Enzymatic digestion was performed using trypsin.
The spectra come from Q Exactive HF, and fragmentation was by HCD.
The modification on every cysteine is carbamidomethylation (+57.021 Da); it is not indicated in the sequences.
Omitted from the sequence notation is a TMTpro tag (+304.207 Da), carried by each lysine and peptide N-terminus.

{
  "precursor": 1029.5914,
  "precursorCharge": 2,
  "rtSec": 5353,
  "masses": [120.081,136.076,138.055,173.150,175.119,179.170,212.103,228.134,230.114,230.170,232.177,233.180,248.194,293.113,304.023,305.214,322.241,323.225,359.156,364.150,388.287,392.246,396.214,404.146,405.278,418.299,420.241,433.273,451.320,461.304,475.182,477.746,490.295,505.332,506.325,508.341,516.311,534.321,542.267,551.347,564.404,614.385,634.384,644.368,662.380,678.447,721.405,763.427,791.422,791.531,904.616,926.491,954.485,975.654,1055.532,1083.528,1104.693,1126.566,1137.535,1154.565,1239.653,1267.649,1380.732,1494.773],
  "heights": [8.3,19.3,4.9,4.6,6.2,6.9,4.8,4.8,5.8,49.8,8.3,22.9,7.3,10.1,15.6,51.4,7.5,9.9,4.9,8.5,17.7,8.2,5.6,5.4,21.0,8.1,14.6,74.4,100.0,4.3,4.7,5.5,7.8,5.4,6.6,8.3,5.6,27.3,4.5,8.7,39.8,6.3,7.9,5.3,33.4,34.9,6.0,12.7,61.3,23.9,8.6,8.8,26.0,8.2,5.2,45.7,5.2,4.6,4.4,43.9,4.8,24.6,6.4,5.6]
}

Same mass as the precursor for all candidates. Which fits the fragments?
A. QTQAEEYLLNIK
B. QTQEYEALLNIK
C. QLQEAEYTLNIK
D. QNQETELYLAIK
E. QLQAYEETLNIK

Answer: B

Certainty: high, 99%
What each peak is:
immonium Y	136.076
int(TQ-H2O)	212.103
int(LN)	228.134
int(TQ)	230.114
int(EY)	293.113
cleaved tag	305.214
int(TQE)	359.156
int(YEA)	364.150
a(1)+	405.278
b(1)+	433.273
y(1)+	451.320
a(2)+	506.325
b(2)-H2O+	516.311
b(2)+	534.321
y(2)+	564.404
y(8)++	634.384
b(3)-H2O+	644.368
b(3)+	662.380
y(3)+	678.447
a(4)+	763.427
b(4)+	791.422
y(4)+	791.531
y(5)+	904.616
a(5)+	926.491
b(5)+	954.485
y(6)+	975.654
a(6)+	1055.532
b(6)+	1083.528
y(7)+	1104.693
a(7)+	1126.566
b(7)-NH3+	1137.535
b(7)+	1154.565
a(8)+	1239.653
b(8)+	1267.649
b(9)+	1380.732
b(10)+	1494.773